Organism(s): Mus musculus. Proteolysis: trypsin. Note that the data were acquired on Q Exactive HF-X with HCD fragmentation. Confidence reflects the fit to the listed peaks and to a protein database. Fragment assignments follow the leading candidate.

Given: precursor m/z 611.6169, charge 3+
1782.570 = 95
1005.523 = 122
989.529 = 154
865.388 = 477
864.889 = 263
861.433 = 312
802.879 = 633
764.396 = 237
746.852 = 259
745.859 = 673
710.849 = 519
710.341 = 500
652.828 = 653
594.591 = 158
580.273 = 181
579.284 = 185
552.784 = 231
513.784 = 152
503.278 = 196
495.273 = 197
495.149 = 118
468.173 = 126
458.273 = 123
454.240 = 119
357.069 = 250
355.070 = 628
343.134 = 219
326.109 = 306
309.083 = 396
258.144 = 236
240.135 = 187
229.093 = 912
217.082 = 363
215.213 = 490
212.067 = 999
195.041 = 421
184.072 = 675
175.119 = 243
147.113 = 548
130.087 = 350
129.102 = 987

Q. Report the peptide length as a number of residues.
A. Length: 16 residues.

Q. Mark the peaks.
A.
- 129.10: y1-H2O
- 130.09: y1-NH3
- 147.11: y1
- 212.07: b2-NH3
- 229.09: b2
- 258.14: y2-H2O
- 326.11: b3-NH3
- 343.13: b3
- 495.27: y8²⁺
- 503.28: y4
- 552.78: y9²⁺
- 652.83: y11²⁺
- 710.34: y12²⁺
- 745.86: y13²⁺
- 802.88: y14²⁺
- 861.43: y7
- 989.53: y8

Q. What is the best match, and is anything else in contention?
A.
* NNNADAEDKSDRNLEK, probability 0.99

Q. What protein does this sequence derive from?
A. Polyglutamine-binding protein 1 (Pqbp1, Q91VJ5), residues 94 to 109.

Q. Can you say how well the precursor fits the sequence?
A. Error -0.4 ppm vs. calculated m/z 611.6172.

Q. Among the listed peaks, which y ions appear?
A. y1, y4, y7, y8, y9, y11, y12, y13 and y14.